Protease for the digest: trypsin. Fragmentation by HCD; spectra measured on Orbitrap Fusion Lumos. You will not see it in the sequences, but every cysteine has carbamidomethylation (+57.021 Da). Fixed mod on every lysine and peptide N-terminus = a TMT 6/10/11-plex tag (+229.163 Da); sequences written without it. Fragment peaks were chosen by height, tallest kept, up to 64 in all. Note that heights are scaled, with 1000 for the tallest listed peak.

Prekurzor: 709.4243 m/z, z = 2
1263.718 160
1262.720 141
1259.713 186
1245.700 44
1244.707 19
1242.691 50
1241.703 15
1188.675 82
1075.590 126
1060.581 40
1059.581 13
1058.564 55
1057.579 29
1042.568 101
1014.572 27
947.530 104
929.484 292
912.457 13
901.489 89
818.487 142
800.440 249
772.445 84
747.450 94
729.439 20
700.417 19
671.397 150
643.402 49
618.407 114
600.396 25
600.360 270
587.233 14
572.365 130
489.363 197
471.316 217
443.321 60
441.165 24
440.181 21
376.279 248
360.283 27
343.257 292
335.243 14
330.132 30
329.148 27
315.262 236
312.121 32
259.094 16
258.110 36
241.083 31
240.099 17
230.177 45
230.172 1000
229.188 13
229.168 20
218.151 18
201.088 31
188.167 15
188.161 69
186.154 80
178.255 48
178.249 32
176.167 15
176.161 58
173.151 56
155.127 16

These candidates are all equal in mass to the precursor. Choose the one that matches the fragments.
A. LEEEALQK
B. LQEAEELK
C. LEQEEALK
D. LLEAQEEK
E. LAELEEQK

Candidate B: LQEAEELK.

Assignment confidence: near certain, 99%
Peak labels:
ion	m/z
int(EA)	201.09
whole tag	230.17
int(QE-H2O)	240.10
int(EE-H2O)	241.08
int(QE)	258.11
int(EE)	259.09
int(EAE-H2O)	312.12
a_1	315.26
int(QEA)	329.15
int(EAE)	330.13
b_1	343.26
y_1	376.28
a_2	443.32
b_2	471.32
y_2	489.36
a_3	572.37
b_3	600.36
y_3-H2O	600.40
y_3	618.41
a_4	643.40
b_4	671.40
parent-H2O^2	700.42
y_4-H2O	729.44
y_4	747.45
a_5	772.45
b_5	800.44
y_5	818.49
a_6	901.49
b_6-NH3	912.46
b_6	929.48
y_6	947.53
a_7	1014.57
b_7	1042.57
y_7-H2O	1057.58
y_7-NH3	1058.56
y_7	1075.59